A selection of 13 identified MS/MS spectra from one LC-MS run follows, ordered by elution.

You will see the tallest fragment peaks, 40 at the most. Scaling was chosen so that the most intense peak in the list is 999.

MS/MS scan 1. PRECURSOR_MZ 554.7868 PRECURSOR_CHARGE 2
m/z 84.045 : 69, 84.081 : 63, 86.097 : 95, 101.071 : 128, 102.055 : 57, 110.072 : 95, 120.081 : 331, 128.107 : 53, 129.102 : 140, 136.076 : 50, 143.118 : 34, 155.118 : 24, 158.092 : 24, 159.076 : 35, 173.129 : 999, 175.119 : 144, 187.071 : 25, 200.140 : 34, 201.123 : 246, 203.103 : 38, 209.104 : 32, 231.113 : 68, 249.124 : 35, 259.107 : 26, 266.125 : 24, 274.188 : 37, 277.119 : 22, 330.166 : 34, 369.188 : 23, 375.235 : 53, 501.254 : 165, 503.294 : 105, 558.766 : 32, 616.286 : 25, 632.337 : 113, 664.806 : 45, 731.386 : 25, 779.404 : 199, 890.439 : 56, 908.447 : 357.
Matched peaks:
175.119 y1
274.188 y2
375.235 y3
503.294 y4
632.337 y5
779.404 y6
908.447 y7
201.123 b2
330.166 b3
158.092 y1-NH3
890.439 y7-H2O
173.129 a2
249.124 EF-CO internal
259.107 EF-H2O internal
277.119 EF internal
84.045 immonium E-H2O
101.071 immonium Q
102.055 immonium E
120.081 immonium F
Peptide call: TVEFEQTVR
Match confidence: high, 99%
Mods: none
Explained intensity: 73%
Measured neutral mass: 1107.559 Da

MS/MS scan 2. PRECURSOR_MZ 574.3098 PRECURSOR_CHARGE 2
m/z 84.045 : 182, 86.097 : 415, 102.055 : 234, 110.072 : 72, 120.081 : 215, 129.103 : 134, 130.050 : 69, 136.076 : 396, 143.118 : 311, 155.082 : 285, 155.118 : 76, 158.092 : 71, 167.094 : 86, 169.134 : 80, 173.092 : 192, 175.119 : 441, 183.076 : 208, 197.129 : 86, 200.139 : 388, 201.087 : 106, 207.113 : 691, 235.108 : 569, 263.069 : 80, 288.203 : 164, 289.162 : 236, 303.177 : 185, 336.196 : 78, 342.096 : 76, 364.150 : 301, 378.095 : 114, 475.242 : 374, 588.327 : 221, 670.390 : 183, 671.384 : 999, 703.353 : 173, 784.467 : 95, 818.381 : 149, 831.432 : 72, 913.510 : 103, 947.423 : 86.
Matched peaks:
175.119 y1
671.384 y6
336.196 y6²⁺
784.467 y7
913.510 y8
235.108 b2
364.150 b3
158.092 y1-NH3
207.113 a2
169.134 PV-CO internal
197.129 PV internal
84.045 immonium E-H2O
86.097 immonium L/I
102.055 immonium E
136.076 immonium Y
Peptide call: AYEIPVTQAR
Match confidence: fairly high, 90%
Mods: none
Explained intensity: 53%
Protein: Antitoxin (OGH68_04750, A0ABY6I1K2)
Residues: 2-11
Measured neutral mass: 1146.605 Da
Probable second peptide in the scan: EAEDDLWNR (2+, m/z 574.26): b2 201.087, y2 289.162, y3 475.242, y4 588.327, y5 703.353, y6 818.381, y7 947.423

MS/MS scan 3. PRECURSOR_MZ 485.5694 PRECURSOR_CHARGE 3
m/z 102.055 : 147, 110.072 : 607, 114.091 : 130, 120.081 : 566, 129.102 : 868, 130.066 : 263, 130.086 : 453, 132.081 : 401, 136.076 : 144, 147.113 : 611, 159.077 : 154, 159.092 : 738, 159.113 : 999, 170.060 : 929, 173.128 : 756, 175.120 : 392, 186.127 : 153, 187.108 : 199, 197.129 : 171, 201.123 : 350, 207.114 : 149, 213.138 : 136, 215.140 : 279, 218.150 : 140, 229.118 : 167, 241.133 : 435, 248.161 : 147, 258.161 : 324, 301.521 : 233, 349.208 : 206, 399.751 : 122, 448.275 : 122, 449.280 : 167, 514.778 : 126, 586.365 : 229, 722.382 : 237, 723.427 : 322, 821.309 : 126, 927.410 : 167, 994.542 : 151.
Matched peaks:
147.113 y1
218.150 y2
927.410 y8
129.102 y1-H2O
130.086 y1-NH3
201.123 y2-NH3
258.161 a2
102.055 immonium E
110.072 immonium H
159.092 immonium W
Peptide call: WVEIDNHDDLAK
Match confidence: fairly high, 90%
Mods: none
Explained intensity: 34%
Protein: Phosphocholine cytidylyltransferase family protein (OGH68_32805, A0ABY6IFH6)
Residues: 231-242
Measured neutral mass: 1453.686 Da

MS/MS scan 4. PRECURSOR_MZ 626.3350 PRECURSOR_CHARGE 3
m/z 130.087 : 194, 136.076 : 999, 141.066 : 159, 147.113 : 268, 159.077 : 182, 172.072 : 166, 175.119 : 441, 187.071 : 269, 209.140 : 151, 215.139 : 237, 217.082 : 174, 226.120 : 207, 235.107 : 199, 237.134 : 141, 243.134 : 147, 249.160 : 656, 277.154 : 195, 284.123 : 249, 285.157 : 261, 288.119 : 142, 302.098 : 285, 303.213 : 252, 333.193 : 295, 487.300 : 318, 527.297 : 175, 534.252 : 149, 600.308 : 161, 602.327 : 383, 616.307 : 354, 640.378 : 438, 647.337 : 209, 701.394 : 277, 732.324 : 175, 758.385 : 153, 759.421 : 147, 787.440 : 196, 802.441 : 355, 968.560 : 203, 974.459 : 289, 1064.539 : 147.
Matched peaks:
147.113 y1
534.252 y5
647.337 y6
527.297 b5
640.378 b6
787.440 b7
130.087 y1-NH3
Peptide call: RIEAGLFAEDKLANSDK
Match confidence: fairly high, 90%
Mods: none
Explained intensity: 16%
Protein: RNA polymerase sigma factor SigA (sigA, A0ABY6ID11)
Residues: 246-262
Measured neutral mass: 1875.983 Da

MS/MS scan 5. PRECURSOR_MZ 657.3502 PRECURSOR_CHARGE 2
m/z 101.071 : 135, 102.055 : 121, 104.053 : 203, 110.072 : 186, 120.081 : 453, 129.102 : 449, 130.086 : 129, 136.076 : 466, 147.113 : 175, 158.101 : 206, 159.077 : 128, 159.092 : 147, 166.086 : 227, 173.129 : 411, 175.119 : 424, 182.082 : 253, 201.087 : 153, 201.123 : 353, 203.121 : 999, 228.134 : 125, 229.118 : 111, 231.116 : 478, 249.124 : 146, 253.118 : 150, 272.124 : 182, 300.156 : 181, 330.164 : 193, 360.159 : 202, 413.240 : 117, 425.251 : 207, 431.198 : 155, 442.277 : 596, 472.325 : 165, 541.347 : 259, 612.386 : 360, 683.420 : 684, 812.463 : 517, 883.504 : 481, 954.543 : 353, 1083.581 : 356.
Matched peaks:
175.119 y1
442.277 y4
541.347 y5
612.386 y6
683.420 y7
812.463 y8
883.504 y9
954.543 y10
1083.581 y11
231.116 b2
360.159 b3
431.198 b4
425.251 y4-NH3
203.121 a2
201.087 EA internal
201.123 VE-CO internal
229.118 VE internal
272.124 EAA internal
300.156 VEA internal
102.055 immonium E
104.053 immonium M
Peptide call: MVEAAEAAVPGLR
Match confidence: high, 99%
Mods: none
Explained intensity: 63%
Measured neutral mass: 1312.686 Da

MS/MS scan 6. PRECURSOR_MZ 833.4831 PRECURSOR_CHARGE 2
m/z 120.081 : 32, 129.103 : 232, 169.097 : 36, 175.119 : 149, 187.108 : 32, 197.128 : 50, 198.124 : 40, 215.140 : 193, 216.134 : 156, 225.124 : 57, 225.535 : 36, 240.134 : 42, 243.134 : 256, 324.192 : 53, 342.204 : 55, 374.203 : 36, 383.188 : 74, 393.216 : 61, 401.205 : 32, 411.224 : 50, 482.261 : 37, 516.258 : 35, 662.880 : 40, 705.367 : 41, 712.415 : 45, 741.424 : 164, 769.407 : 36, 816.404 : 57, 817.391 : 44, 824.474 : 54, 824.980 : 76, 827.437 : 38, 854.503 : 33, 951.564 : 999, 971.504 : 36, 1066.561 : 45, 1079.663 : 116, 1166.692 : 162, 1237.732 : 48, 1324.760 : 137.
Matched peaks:
175.119 y1
741.424 y6
854.503 y7
951.564 y8
1079.663 y9
1166.692 y10
1237.732 y11
1324.760 y12
662.880 y12²⁺
712.415 y13²⁺
243.134 b2
342.204 b3
225.124 b2-H2O
324.192 b3-H2O
411.224 b4-H2O
482.261 b5-H2O
215.140 a2
824.474 p-H2O²⁺
824.980 p-NH3²⁺
169.097 VS-H2O internal
187.108 VS internal
198.124 SK-H2O internal
216.134 SK internal
374.203 SASK internal
Peptide call: ELVSASKPLPLQVER
Match confidence: high, 99%
Mods: none
Explained intensity: 77%
Measured neutral mass: 1664.952 Da

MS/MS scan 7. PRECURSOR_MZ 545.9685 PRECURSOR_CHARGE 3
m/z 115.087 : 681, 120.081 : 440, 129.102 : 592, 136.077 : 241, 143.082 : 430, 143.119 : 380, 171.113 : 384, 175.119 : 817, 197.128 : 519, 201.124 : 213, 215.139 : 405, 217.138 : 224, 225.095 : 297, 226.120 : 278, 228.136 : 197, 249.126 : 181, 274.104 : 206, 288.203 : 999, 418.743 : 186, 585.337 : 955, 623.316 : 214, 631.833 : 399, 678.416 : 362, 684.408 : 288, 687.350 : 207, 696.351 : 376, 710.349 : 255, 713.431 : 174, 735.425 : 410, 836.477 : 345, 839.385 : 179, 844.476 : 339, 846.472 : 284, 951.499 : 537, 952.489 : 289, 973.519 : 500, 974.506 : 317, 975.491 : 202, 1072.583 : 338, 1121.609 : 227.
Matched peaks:
175.119 y1
678.416 y6
735.425 y7
836.477 y8
418.743 y8²⁺
951.499 y9
1121.609 y11
226.120 b3-H2O
228.136 GLG internal
274.104 DTG internal
Peptide call: GSVTGLGLDTGPGHLVR
Match confidence: fairly high, 90%
Mods: none
Explained intensity: 24%
Protein: FGGY family carbohydrate kinase (OGH68_33250, A0ABY6IFP1)
Residues: 342-358
Measured neutral mass: 1634.884 Da
Probable second peptide in the scan: AAGDTFVEMKPAELR (3+, m/z 545.61): b2 143.082, y2 288.203, y5 585.337, y6 713.431, y7 844.476, y8 973.519, y9 1072.583

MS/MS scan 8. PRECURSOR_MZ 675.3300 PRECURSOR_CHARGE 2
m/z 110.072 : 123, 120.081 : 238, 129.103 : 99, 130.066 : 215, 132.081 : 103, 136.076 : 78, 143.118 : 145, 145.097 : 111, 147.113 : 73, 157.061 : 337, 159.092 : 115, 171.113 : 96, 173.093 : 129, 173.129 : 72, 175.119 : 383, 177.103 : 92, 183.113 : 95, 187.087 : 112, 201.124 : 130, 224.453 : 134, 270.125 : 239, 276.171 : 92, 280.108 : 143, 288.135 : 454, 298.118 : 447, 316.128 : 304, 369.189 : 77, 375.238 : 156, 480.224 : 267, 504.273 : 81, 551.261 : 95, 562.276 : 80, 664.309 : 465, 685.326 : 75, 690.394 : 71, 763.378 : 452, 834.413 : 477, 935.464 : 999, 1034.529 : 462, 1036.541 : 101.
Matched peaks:
175.119 y1
375.238 y3
504.273 y4
664.309 y5
763.378 y6
834.413 y7
935.464 y8
1034.529 y9
316.128 b2
298.118 b2-H2O
288.135 a2
143.118 AV-CO internal
145.097 TA-CO internal
171.113 AV internal
173.093 TA internal
173.129 VT-CO internal
183.113 VT-H2O internal
201.124 VT internal
159.092 immonium W
Peptide call: EWVTAVC[+57.0215]ESIR
Match confidence: high, 99%
Mods: carbamidomethylation on C7
Explained intensity: 66%
Protein: ABC transporter substrate-binding protein (OGH68_23870, A0ABY6IDD0)
Residues: 394-404
Measured neutral mass: 1348.645 Da

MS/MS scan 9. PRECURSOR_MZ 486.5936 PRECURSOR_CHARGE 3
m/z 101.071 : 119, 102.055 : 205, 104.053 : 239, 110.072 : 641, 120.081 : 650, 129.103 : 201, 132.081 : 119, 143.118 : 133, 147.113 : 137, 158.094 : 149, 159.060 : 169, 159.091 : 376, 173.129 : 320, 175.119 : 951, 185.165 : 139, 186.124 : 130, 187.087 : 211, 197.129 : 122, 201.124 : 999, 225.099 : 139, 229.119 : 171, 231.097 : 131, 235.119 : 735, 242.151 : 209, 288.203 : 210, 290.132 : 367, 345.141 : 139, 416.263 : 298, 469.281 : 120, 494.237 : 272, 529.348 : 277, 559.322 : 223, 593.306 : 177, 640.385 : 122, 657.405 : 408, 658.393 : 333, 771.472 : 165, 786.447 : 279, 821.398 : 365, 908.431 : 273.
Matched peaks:
175.119 y1
288.203 y2
416.263 y3
529.348 y4
657.405 y5
786.447 y6
229.119 b2
158.094 y1-NH3
640.385 y5-NH3
201.124 a2
345.141 TEN internal
101.071 immonium Q
102.055 immonium E
Peptide call: DLTENVEQLQIR
Match confidence: high, 99%
Mods: none
Explained intensity: 38%
Protein: Adenylosuccinate lyase (purB, A0ABY6I271)
Residues: 109-120
Measured neutral mass: 1456.759 Da
Probable second peptide in the scan: MWPHSPMVGFDR (3+, m/z 487.23): y4 494.237, y5 593.306, y7 821.398, y8 908.431

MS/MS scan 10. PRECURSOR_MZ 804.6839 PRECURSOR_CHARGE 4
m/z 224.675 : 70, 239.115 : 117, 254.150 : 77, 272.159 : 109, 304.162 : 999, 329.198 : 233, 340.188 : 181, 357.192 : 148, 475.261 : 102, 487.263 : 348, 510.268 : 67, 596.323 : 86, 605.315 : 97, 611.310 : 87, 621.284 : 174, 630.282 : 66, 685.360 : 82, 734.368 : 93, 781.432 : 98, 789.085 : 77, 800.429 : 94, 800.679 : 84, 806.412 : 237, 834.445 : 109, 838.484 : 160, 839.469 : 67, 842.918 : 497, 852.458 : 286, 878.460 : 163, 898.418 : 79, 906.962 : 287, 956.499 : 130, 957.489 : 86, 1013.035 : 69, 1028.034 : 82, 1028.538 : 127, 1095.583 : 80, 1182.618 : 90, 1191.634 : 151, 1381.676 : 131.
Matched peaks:
304.162 y2
630.282 y5
685.360 y12²⁺
842.918 y15²⁺
906.962 y16²⁺
956.499 y17²⁺
1013.035 y18²⁺
1182.618 y21²⁺
272.159 b3
510.268 b5
611.310 b6
781.432 b8
852.458 b9
475.261 b10²⁺
1191.634 b12
596.323 b12²⁺
254.150 b3-H2O
834.445 b9-H2O
800.429 p-NH3⁴⁺
239.115 TH internal
340.188 PIE internal
800.679 p-NH3⁴⁺ 13C
Peptide call: GTLTHTVAAPIEIVKGEEGVLNVTRPNDER
Match confidence: fairly high, 90%
Mods: none
Explained intensity: 61%
Protein: Large ribosomal subunit protein uL6 (rplF, A0ABY6IA43)
Residues: 31-60
Measured neutral mass: 3214.706 Da

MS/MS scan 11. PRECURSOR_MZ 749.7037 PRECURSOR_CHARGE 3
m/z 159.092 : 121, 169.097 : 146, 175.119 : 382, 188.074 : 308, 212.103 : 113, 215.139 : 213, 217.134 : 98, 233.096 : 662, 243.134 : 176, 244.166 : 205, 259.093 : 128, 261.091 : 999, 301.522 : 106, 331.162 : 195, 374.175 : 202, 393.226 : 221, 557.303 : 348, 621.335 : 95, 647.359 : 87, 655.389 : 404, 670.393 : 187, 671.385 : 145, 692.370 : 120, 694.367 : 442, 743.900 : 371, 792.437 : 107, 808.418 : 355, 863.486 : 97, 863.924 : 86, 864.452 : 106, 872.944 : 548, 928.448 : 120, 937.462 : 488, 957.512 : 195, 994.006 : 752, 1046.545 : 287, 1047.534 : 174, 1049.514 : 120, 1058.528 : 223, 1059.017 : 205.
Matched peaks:
175.119 y1
393.226 y3
621.335 y5
692.370 y6
1046.545 y9
694.367 y12²⁺
743.900 y13²⁺
808.418 y14²⁺
872.944 y15²⁺
937.462 y16²⁺
994.006 y17²⁺
1058.528 y18²⁺
261.091 b2
374.175 b3
1049.514 y18-H2O²⁺
233.096 a2
169.097 PA internal
215.139 EL-CO internal
243.134 EL internal
259.093 EE internal
159.092 immonium W
Peptide call: MELEEEVGQRPAWAVEAFR
Match confidence: high, 99%
Mods: none
Explained intensity: 68%
Protein: carbonic anhydrase (OGH68_09140, A0ABY6I4G2)
Residues: 119-137
Measured neutral mass: 2246.089 Da

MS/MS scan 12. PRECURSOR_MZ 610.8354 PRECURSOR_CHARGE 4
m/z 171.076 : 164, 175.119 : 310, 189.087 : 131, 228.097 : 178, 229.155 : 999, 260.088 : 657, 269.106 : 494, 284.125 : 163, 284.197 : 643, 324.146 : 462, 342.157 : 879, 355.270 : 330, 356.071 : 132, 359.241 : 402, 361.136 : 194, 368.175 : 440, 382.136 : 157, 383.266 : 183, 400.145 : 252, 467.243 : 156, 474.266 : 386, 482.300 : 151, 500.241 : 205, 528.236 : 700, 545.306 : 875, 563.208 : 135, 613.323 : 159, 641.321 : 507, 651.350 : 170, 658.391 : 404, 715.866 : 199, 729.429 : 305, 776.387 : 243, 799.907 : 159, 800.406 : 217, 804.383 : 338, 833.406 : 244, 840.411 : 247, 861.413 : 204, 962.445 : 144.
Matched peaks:
175.119 y1
359.241 y3
474.266 y4
545.306 y5
658.391 y6
729.429 y7
269.106 b2
368.175 b3
467.243 b4
651.350 b14²⁺
715.866 b15²⁺
799.907 b17²⁺
284.197 VLA internal
383.266 VVLA internal
800.406 b17²⁺ 13C
Peptide call: MHVVLAGGGTAGHIEPALALADALR
Match confidence: high, 99%
Mods: none
Explained intensity: 40%
Protein: UDP-N-acetylglucosamine--N-acetylmuramyl-(pentapeptide) pyrophosphoryl-undecaprenol N-acetylglucosamine transferase (murG, A0ABY6I3R8)
Residues: 1-25
Measured neutral mass: 2439.312 Da

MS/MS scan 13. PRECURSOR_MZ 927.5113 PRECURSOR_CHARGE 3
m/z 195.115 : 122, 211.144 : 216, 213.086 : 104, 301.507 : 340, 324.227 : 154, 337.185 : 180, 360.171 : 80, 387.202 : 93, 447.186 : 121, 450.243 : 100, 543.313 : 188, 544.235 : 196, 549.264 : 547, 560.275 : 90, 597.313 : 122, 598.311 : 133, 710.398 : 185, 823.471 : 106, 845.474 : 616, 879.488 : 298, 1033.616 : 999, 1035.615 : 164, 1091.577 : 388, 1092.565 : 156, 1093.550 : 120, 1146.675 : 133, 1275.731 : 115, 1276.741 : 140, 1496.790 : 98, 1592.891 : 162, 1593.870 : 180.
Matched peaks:
450.243 y4
597.313 y5
710.398 y6
823.471 y7
1033.616 y9
1275.731 y11
1592.891 y14
845.474 y15²⁺
543.313 b5
879.488 b9
1091.577 b11
211.144 LP internal
213.086 PD internal
324.227 LPL internal
337.185 PPAA internal
447.186 PGYE internal
544.235 PPGYE internal
549.264 PPAAPD internal
1276.741 y11 13C
Peptide call: KALTEPPAAPDPPGYELPLLLFAGFR
Match confidence: fairly high, 90%
Mods: none
Explained intensity: 74%
Measured neutral mass: 2779.512 Da

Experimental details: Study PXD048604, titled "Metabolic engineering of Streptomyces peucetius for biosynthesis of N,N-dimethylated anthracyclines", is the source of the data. organism=Streptomyces peucetius subsp. caesius. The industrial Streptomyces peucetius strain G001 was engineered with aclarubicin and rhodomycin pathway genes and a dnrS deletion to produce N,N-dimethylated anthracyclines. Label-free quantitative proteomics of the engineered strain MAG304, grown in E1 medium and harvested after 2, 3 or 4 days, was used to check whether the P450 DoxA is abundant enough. The protease used was trypsin. These are HCD spectra acquired on Q Exactive HF.